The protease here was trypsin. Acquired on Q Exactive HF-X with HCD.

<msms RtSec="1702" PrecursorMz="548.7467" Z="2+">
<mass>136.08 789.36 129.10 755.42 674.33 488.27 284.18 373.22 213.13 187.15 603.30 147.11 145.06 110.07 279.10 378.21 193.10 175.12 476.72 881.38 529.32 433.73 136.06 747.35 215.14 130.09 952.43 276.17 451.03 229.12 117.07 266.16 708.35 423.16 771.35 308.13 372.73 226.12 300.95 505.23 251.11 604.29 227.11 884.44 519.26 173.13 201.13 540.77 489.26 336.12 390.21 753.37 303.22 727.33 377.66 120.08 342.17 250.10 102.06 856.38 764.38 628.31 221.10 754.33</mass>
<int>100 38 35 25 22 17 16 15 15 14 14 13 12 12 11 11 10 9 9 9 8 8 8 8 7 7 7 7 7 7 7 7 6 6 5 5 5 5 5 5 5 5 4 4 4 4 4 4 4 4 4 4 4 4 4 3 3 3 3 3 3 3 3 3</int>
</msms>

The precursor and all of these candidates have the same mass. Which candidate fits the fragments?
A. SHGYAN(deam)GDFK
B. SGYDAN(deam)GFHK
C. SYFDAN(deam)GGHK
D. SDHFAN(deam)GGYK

B. b and y ions matched to peaks: 2 for A, 12 for B, 4 for C and 2 for D.

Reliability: 98%
Peak labels:
110.07  imm(H)
117.07  a2
120.08  imm(F)
129.10  y1-H2O
130.09  y1-NH3
136.08  imm(Y)
145.06  b2
147.11  y1
193.10  int(GY-CO)
221.10  int(GY)
251.11  int(YD-CO)
266.16  y2-H2O
279.10  int(YD)
284.18  y2
308.13  b3
336.12  int(GYD)
423.16  b4
476.72  y8 2+
488.27  y4
505.23  y9 2+
603.30  y5
674.33  y6
771.35  y7-H2O
789.36  y7
952.43  y8